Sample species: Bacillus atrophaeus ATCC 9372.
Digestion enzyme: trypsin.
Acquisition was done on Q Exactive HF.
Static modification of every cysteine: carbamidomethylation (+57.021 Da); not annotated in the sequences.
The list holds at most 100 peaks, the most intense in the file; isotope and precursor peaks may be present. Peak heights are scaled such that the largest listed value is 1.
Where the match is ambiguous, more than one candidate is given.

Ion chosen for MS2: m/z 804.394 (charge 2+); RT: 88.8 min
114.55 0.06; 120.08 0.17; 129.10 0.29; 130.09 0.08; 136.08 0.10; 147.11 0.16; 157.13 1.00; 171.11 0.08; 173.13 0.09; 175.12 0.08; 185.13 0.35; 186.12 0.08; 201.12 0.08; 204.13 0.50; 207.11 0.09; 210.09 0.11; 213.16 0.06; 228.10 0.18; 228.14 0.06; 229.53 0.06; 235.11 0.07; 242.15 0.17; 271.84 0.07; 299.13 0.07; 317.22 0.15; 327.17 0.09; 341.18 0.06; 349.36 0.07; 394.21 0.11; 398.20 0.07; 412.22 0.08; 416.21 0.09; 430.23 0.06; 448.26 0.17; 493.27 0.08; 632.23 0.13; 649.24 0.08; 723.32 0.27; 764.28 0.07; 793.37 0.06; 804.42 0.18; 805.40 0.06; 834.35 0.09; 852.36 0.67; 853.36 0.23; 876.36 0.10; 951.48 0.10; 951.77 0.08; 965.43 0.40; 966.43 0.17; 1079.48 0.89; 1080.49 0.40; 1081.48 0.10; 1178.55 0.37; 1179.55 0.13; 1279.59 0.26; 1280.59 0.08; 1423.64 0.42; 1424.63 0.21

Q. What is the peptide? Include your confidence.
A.
1. AIGSTVNIECDMIGK, 0.99

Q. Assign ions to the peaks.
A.
m/z 129.10: y1-H2O+
m/z 130.09: y1-NH3+
m/z 147.11: y1+
m/z 157.13: a2+
m/z 171.11: IG internal
m/z 173.13: TV-CO internal
m/z 185.13: b2+
m/z 186.12: y2-H2O+
m/z 201.12: TV internal
m/z 204.13: y2+
m/z 228.14: NI internal
m/z 242.15: b3+
m/z 317.22: y3+
m/z 412.22: b5-H2O+
m/z 430.23: b5+
m/z 448.26: y4+
m/z 723.32: y6+
m/z 834.35: y7-H2O+
m/z 852.36: y7+
m/z 853.36: y7+ isotope
m/z 965.43: y8+
m/z 966.43: y8+ isotope
m/z 1079.48: y9+
m/z 1080.49: y9+ isotope
m/z 1081.48: y9+ 2nd isotope
m/z 1178.55: y10+
m/z 1179.55: y10+ isotope
m/z 1279.59: y11+
m/z 1280.59: y11+ isotope
m/z 1423.64: y13+

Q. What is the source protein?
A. Riboflavin synthase (BATR1942_09515, A0ABM5LYC9), residues 173 to 187.

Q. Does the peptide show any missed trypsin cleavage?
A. No, none.

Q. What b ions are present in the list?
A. b2, b3 and b5.

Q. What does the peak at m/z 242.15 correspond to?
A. The identity of the m/z 242.15 peak is b3+: the first 3 residues (AIG), charge 1+.